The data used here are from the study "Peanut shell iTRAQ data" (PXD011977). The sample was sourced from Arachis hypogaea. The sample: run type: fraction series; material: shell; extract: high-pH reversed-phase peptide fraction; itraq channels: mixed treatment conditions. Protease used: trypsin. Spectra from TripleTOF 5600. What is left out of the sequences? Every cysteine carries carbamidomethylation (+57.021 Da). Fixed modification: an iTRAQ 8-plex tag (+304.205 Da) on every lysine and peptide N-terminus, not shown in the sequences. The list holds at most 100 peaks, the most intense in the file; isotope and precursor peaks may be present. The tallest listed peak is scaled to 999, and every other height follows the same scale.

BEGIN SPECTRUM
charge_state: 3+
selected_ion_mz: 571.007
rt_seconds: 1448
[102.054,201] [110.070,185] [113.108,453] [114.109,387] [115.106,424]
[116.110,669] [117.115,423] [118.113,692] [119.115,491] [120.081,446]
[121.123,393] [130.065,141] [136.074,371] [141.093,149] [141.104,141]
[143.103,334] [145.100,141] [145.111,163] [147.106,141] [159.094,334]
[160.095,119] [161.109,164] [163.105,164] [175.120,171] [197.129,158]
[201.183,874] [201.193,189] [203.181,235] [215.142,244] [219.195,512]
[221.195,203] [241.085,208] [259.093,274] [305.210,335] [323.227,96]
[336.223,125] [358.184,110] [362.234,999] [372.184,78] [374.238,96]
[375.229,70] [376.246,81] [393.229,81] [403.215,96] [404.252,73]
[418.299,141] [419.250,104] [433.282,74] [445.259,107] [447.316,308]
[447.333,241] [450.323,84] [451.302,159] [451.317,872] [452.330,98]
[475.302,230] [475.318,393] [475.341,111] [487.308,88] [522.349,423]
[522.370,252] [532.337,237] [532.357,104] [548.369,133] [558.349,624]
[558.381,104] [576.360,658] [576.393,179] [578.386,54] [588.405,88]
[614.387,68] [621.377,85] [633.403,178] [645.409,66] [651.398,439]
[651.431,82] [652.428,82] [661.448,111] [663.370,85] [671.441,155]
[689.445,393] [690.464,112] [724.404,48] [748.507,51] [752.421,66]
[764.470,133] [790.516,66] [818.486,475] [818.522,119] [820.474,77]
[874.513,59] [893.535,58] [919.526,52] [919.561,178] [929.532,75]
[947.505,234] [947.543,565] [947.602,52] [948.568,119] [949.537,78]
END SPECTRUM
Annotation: immonium E = 102.054, reporter = 113.108, reporter = 114.109, reporter = 115.106, reporter = 116.110, reporter = 117.115, reporter = 118.113, reporter = 119.115, reporter = 121.123, tag ion = 305.210, b1 = 362.234, y4-NH3^2+ = 374.238, a2 = 447.316, y1 = 451.317, b2 = 475.318, y2 = 522.349, a3 = 548.369, b3-H2O = 558.349, b3 = 576.360, y3 = 651.398, b4-H2O = 671.441, b4 = 689.445, y4 = 764.470, b5 = 818.486, y5 = 893.535, b6-H2O = 929.532, b6 = 947.543
Likeliest peptide: GLTLEEIEAK (very high, 99%)
Molecular formula: C62[13C]14H131N17[15N]2O24; Explained intensity: 50%; Stretches of unproven order: none